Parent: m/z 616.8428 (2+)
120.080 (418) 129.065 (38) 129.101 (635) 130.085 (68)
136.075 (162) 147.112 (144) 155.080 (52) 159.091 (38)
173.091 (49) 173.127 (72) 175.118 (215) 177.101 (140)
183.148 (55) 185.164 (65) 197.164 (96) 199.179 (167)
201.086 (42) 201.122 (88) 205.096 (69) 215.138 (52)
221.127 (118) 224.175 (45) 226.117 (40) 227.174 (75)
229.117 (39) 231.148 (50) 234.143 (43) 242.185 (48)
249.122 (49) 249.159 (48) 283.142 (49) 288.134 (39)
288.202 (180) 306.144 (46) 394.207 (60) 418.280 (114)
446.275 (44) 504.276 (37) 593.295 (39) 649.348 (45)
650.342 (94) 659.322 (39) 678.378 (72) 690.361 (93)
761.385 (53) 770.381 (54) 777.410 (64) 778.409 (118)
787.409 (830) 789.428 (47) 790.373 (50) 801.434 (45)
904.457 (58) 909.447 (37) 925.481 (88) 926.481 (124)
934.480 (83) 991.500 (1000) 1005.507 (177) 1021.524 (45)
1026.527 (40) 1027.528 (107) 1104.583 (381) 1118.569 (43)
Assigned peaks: 175.118 y1, 288.202 y2, 504.276 y4, 690.361 y5, 787.409 y6, 394.207 y6 2+, 934.480 y7, 991.500 y8, 1104.583 y9, 242.185 b2, 446.275 b4, 770.381 y6-NH3, 224.175 b2-H2O, 418.280 a4, 177.101 internal GF-CO, 205.096 internal GF, 120.080 F immonium, 159.091 W immonium
Interpretation: KIGFPWSEIR
Certainty: 99%
Formula: C59H89N15O14 | Monoisotopic mass: 1231.6713 Da | Matched intensity: 51% | Cleavages seen: 8 of 9 | Specificity: one end was not made by the enzyme | Order taken from the database: S7-E8

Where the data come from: The digestion used trypsin. Note that the instrument was Orbitrap Fusion Lumos.